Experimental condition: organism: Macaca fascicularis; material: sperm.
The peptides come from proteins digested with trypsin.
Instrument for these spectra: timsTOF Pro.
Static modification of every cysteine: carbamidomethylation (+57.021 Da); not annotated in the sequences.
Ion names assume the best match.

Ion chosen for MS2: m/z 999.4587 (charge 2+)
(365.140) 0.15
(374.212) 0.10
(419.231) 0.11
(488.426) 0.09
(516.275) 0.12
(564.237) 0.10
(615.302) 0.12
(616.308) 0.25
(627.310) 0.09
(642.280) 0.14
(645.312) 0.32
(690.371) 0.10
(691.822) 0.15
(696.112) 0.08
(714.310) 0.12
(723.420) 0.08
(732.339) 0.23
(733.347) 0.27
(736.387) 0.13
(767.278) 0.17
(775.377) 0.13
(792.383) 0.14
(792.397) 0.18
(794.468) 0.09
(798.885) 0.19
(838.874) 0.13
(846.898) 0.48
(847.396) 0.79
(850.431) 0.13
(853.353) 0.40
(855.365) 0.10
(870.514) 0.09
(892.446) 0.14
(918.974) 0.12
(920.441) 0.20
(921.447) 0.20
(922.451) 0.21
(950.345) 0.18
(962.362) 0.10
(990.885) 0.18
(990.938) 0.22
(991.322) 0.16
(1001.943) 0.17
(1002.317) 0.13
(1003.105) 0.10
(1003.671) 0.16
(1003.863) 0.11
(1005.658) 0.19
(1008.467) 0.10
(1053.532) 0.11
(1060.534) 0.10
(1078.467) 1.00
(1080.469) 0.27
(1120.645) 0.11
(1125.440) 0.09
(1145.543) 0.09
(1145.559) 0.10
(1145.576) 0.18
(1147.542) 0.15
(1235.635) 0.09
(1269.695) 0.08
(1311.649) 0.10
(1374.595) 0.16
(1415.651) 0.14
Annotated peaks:
y7	853.353
y9 +PQ	1078.467
y14 2+	846.898
b5	516.275
b6 +E	645.312
b7 +F	792.397
b8 +Q	920.441
b10 +PQ	1145.559
b6-H2O	627.310
a8	892.446
parent-NH3 2+	990.938
internal-PLEFQ	615.302
y14 2+ isotope	847.396
b8 isotope	921.447
b8 2nd isotope	922.451
Peptide matches:
  TGFPLEFQPQPYSDESR - 0.80
Observed mass: 1996.903 Da